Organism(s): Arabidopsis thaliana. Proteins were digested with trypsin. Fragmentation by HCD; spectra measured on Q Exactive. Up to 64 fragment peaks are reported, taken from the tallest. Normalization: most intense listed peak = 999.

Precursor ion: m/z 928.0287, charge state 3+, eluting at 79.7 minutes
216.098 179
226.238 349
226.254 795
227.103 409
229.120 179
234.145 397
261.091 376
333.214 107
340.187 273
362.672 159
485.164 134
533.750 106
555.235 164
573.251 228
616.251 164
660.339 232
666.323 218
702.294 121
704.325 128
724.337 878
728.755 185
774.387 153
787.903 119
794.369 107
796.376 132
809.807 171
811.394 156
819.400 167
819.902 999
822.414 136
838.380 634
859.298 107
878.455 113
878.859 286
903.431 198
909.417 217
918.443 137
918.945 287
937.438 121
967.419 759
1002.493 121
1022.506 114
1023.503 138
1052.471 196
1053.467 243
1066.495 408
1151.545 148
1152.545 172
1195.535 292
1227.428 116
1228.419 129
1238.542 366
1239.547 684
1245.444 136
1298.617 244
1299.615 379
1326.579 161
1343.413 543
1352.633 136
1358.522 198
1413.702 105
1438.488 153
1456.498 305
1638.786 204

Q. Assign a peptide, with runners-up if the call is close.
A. ETENVES[+79.9663]EDDDIMEVENPM[+15.9949]M[+15.9949]VSK (98%)

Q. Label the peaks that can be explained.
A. 234.145 (y2), 333.214 (y3), 724.337 (y6), 362.672 (y6++), 838.380 (y7), 967.419 (y8), 1066.495 (y9), 533.750 (y9++), 1195.535 (y10), 1326.579 (y11), 573.251 (b5), 702.294 (b6), 1343.413 (b11), 1456.498 (b12), 660.339 (y6-CH4SO), 1002.493 (y9-CH4SO), 1245.444 (b11-H3PO4), 1358.522 (b12-H3PO4), 1438.488 (b12-H2O)